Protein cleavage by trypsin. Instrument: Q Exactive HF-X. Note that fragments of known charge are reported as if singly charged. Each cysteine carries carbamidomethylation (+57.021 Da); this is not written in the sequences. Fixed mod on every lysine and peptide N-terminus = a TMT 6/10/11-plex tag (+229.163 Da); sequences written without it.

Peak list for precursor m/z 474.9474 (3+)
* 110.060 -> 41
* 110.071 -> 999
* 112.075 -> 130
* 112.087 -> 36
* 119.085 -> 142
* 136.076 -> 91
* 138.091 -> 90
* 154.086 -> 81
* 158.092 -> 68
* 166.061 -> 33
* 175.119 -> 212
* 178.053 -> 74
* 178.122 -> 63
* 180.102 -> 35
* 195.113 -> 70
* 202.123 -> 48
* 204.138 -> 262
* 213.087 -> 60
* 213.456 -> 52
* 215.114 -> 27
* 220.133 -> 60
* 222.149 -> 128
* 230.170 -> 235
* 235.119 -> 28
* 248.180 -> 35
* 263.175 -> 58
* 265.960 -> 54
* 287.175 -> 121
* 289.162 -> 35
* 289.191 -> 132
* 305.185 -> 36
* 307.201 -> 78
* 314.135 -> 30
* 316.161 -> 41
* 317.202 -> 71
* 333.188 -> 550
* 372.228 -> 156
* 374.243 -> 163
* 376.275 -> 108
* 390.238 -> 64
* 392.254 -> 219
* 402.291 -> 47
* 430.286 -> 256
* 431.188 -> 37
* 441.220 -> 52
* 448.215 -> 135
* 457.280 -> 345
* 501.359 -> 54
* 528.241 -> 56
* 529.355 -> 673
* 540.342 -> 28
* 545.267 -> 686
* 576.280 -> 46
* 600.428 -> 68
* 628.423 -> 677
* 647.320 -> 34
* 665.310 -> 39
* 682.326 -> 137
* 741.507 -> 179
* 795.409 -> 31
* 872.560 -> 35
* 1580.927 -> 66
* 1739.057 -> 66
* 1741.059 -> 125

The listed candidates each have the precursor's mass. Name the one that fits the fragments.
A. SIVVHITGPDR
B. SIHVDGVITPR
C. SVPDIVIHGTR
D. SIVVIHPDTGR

D, namely SIVVIHPDTGR. Matched fragment ions of the b and y series: 7 for A, 3 for B, 3 for C and 11 for D.

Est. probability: 0.99
Peak identities: 110.071 -> H immonium | 112.087 -> R-NH3 immonium | 158.092 -> y1-NH3 | 175.119 -> y1 | 213.087 -> PD internal | 215.114 -> y2-NH3 | 230.170 -> tag ion | 235.119 -> HP internal | 314.135 -> PDT internal | 316.161 -> y3-NH3 | 317.202 -> b1 | 333.188 -> y3 | 402.291 -> a2 | 430.286 -> b2 | 431.188 -> y4-NH3 | 448.215 -> y4 | 501.359 -> a3 | 528.241 -> y5-NH3 | 529.355 -> b3 | 545.267 -> y5 | 600.428 -> a4 | 628.423 -> b4 | 682.326 -> y6 | 741.507 -> b5 | 795.409 -> y7